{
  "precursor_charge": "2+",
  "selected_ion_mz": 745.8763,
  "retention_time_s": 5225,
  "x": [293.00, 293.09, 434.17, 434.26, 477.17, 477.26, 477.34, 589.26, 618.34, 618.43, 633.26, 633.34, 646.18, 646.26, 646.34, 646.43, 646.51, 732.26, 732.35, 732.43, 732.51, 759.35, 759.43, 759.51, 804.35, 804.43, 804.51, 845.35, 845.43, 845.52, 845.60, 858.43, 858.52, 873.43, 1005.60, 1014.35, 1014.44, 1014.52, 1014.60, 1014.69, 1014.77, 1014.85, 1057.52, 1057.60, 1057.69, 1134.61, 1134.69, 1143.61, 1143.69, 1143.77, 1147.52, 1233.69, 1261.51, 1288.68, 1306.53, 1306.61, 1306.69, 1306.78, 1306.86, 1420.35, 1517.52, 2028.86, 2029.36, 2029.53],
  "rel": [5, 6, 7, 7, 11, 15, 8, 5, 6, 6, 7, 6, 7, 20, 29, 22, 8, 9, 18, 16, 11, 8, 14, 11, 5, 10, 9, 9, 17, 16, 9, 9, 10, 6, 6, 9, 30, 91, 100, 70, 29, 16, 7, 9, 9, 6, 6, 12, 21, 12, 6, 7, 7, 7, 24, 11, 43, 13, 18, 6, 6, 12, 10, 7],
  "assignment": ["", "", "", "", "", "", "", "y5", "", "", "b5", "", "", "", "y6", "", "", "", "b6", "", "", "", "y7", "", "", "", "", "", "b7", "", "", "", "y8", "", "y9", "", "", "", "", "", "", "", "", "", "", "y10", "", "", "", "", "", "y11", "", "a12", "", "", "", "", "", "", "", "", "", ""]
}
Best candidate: [+57.0215]-AEVEFVLGDIEGR
Match probability: 0.35
Precursor neutral mass: 1489.738 Da

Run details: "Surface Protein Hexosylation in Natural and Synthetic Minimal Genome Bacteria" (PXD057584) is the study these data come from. Species listed for the study: Mycoplasmoides genitalium G37 and Mycoplasma mycoides subsp. capri str. GM12. Enzymatic digestion was performed using trypsin. MS used: LTQ Orbitrap Velos Pro. Fragment m/z values are accurate only to about 0.5.